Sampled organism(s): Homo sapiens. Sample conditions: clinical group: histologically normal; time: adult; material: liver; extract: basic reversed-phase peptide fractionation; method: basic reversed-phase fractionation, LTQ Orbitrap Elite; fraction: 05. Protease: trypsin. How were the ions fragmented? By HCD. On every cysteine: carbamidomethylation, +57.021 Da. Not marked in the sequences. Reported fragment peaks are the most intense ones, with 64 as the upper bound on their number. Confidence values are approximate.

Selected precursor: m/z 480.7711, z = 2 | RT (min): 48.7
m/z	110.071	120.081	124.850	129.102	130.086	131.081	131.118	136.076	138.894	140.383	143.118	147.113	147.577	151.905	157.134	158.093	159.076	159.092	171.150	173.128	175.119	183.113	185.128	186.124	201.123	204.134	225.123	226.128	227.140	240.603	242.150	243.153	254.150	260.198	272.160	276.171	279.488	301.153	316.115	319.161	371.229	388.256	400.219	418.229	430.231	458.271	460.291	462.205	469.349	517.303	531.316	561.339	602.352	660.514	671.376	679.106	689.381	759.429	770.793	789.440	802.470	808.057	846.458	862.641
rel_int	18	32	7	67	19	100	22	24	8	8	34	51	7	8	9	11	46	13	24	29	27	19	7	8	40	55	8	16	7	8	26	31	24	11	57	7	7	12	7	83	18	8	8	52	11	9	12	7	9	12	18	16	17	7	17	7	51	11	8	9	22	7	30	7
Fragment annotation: 147.113 -> y1, 204.134 -> y2, 319.161 -> y3, 418.229 -> y4, 531.316 -> y5, 602.352 -> y6, 689.381 -> y7, 802.470 -> y8, 159.076 -> b2, 272.160 -> b3, 430.231 -> b5, 129.102 -> y1-H2O, 130.086 -> y1-NH3, 186.124 -> y2-H2O, 301.153 -> y3-H2O, 400.219 -> y4-H2O, 671.376 -> y7-H2O, 254.150 -> b3-H2O, 131.081 -> a2, 157.134 -> int(AL-CO), 173.128 -> int(LS-CO), 183.113 -> int(LS-H2O), 185.128 -> int(AL), 201.123 -> int(LS), 371.229 -> int(SAIV)
Peptide call: SALSAIVN[Deamidated]GK (confidence 99%)
Modified residues: deamidation on N8
Monoisotopic mass: 959.5288 Da
Error: -1.2 ppm
Cleavages seen: 8 of 9
Protein match: Acyl-CoA synthetase short-chain family member 3, mitochondrial (ACSS3, Q9H6R3)
Protein positions: 653-662
Protein's organism: Homo sapiens